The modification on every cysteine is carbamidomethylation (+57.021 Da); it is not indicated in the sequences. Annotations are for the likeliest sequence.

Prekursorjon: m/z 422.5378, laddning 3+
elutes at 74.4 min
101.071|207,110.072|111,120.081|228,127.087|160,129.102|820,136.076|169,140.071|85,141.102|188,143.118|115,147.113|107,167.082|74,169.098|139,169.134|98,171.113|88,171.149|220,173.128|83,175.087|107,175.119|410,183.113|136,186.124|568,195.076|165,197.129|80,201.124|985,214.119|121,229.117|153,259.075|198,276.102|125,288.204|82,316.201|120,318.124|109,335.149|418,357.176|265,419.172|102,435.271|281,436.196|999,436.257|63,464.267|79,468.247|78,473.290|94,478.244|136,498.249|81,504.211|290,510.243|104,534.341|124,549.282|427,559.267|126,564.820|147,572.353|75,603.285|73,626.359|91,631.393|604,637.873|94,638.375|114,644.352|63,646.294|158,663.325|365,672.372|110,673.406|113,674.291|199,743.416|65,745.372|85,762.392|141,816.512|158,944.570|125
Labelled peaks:
436.20 → y3
201.12 → a2
186.12 → internal VN-CO
549.28 → y4
335.15 → y2
175.12 → y1
663.33 → y5
504.21 → b4
357.18 → b3
101.07 → immonium Q
646.29 → y5-NH3
229.12 → b2
762.39 → y6
276.10 → internal QM[+15.9949]
214.12 → internal VN
318.12 → y2-NH3
510.24 → y8-H2O^2+
419.17 → y3-NH3
745.37 → y6-NH3
603.29 → b5
Shortlist:
1) DLQM[+15.9949]VNITCR: 0.99
Share of listed intensity explained: 48% | Backbone bonds with an ion: 8 of 9 | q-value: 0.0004 | From protein: Prohibitin-2 (PHB2, P50085) | Position in protein: 115-124 | Organism: Saccharomyces cerevisiae | Order taken from the database: D1-L2

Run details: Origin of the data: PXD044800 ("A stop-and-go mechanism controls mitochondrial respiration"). In terms of species, the sample is from Saccharomyces cerevisiae. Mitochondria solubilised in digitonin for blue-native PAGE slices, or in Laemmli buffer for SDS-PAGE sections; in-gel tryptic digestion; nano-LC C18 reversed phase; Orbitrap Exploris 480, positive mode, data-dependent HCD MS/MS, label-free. Sample conditions: material: mitochondria. Protease used: trypsin. Spectra from Orbitrap Exploris 480.